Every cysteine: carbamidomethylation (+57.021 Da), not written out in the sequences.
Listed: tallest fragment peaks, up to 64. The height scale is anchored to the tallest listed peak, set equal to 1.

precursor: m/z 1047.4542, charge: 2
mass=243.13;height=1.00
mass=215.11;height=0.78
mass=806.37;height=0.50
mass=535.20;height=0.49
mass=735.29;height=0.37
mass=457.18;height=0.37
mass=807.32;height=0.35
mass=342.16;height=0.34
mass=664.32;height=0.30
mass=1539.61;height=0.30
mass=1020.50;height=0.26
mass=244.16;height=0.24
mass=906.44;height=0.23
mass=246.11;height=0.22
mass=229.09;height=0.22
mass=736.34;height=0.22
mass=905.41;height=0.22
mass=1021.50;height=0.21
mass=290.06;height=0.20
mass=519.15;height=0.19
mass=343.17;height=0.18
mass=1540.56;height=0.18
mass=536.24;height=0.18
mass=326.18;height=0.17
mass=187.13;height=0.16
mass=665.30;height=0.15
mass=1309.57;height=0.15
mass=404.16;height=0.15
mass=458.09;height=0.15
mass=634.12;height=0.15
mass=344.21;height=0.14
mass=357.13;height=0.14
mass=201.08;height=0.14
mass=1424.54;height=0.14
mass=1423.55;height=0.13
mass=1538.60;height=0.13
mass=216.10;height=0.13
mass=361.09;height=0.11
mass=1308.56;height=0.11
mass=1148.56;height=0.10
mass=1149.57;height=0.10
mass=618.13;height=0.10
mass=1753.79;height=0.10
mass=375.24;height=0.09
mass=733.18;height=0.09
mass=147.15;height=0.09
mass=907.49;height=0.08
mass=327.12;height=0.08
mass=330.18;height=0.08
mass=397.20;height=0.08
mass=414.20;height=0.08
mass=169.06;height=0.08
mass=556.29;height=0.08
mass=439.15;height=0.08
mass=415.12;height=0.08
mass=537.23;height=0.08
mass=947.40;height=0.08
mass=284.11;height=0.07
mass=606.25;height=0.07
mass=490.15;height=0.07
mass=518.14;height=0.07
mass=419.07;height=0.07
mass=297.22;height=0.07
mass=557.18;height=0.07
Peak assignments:
243.13 → b2
215.11 → a2
806.37 → y7
535.20 → y4
735.29 → y6
457.18 → b4
342.16 → b3
664.32 → y5
1020.50 → y9
246.11 → y2
229.09 → y2-NH3
736.34 → y6 13C
905.41 → y8
1021.50 → y9 13C
536.24 → y4 13C
665.30 → y5 13C
458.09 → b4 13C
357.13 → y3-H2O
1424.54 → y12 13C
1423.55 → y12
1538.60 → y13
1308.56 → y11
1148.56 → y10
375.24 → y3
147.15 → y1
556.29 → b5
439.15 → b4-H2O
518.14 → y4-NH3
Best candidate: LEVDVDDCQDVAAECEVK
Estimated confidence: very high, 99%
Explained intensity: 60%; Bond coverage: 16 of 17; Precursor neutral mass: 2092.894 Da; Termini: one end was not made by the enzyme; Order not shown by the fragments: L1-E2

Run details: Cleavage enzyme: trypsin. Fragmentation was done with HCD. Fragments were measured at unit resolution, so match them within 0.5 m/z.